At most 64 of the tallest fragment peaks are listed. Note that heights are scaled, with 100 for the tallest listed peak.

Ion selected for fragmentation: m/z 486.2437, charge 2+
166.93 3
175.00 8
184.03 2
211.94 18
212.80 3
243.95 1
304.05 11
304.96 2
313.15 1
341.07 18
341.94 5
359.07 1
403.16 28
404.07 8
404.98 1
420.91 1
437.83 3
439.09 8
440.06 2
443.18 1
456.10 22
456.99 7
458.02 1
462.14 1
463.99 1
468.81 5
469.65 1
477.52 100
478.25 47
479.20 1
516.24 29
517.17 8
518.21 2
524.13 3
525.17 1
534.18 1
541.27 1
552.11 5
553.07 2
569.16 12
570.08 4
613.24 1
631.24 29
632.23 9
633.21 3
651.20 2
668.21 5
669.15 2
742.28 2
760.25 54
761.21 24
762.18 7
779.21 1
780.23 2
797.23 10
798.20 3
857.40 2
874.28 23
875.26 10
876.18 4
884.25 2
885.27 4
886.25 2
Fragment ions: 175.00 y1 +R, 403.16 y3 +DL, 569.16 b5, 797.23 b7 +DL, 211.94 b2-H2O, 552.11 b5-NH3, 780.23 b7-NH3, 477.52 p-H2O²⁺, 404.07 y3 13C, 553.07 b5-NH3 13C, 570.08 b5 13C, 798.20 b7 13C
Peptide: DNIPEDLR
Probability: 0.40
Other candidates: other [0.60]

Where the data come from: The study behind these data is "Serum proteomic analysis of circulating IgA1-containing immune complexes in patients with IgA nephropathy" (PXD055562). The sample material stems from Homo sapiens. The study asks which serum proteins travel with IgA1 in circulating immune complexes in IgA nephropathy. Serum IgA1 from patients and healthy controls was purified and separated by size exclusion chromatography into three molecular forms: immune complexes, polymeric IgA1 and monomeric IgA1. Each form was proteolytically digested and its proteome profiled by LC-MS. Proteolysis: trypsin. Which instrument? LTQ Orbitrap Velos. Expect fragment mass errors of up to 0.5 m/z.